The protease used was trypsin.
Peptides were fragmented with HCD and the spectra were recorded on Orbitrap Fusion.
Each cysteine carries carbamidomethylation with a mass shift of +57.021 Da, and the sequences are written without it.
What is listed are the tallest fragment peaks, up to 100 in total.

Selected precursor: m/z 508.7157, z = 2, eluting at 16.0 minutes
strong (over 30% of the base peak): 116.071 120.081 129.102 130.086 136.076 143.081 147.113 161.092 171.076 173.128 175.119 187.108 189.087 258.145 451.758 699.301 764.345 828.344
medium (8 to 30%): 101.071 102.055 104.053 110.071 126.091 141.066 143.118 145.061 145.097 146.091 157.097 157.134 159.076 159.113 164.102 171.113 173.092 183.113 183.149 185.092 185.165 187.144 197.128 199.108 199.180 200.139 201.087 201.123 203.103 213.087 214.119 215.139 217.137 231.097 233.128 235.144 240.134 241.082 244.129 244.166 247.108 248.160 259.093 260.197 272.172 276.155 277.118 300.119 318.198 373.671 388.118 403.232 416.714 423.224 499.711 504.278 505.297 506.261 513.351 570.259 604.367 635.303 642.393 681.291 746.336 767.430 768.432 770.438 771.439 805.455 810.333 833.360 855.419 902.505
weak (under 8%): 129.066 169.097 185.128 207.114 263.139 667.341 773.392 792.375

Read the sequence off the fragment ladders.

For precursor m/z 508.7157 and charge 2+: neutral mass 1015.417 Da.

The y-ion series, read from the C-terminus, with a start of 19.018 (water plus a proton):
y1 147.113: +128.095 = K
y2 276.155: +129.042 = E
y3 423.224: +147.069 = F
y4 570.259: +147.035 = M(+15.99)
y5 699.301: +129.042 = E
y6 828.344: +129.043 = E
How far from the last y ion to MH+? 188.08 = possibly G + M, or S + T

So far the sequence reads [gap 188.08]EEM[+15.9949]FEK, with masses in place of the unread parts.

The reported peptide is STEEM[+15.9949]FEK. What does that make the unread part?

Gap 188.08 -> ST (188.080)
Total: 1015.417 Da calculated, 1015.417 Da from the precursor.

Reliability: 0.99
What each peak is: 102.06 = immonium E, 104.05 = immonium M, 120.08 = immonium F, 129.10 = y1-H2O, 130.09 = y1-NH3, 147.11 = y1, 161.09 = a2, 171.08 = b2-H2O, 189.09 = b2, 258.15 = y2-H2O, 276.16 = y2, 277.12 = y4-NH3 2+, 300.12 = b3-H2O, 423.22 = y3, 499.71 = precursor-H2O 2+, 506.26 = y4-CH4SO, 570.26 = y4, 635.30 = y5-CH4SO, 681.29 = y5-H2O, 699.30 = y5, 764.35 = y6-CH4SO, 810.33 = y6-H2O, 828.34 = y6